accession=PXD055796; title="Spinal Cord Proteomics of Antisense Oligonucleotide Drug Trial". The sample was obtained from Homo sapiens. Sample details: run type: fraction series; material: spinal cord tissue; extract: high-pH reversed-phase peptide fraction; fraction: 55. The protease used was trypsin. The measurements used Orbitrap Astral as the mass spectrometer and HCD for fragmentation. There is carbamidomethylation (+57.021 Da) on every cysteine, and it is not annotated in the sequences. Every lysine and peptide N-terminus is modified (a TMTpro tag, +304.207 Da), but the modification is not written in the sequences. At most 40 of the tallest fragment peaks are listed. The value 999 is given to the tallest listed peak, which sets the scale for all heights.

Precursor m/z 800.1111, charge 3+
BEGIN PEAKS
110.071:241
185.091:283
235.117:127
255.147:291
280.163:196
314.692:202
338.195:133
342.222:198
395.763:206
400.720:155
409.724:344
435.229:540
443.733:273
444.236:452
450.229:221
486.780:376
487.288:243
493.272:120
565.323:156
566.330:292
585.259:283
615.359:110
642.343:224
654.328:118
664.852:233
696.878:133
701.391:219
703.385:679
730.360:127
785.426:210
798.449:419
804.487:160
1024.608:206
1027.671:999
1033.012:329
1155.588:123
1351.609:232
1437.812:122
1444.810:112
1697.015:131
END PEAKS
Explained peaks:
703.385	b3
435.229	b5-H2O++
444.236	b5++
798.449	y7
566.330	b2
255.147	y2-NH3
110.071	immonium H
701.391	y6
1024.608	y9
400.720	b4++
Match: NFHPSILTCLLPQLTSPR
Estimated probability: 90%
PTMs: only the fixed ones; Formula: C102[13C]7H177N27[15N]2O29S; Calculated monoisotopic mass: 2397.3163 Da; Precursor mass error: -2.0 ppm; Matched intensity: 34%; Cleavages seen: 7 of 17; Species: Homo sapiens; Termini: one end was not made by the enzyme; Stretches of unproven order: N1-F2, I6-C9, Q13-R18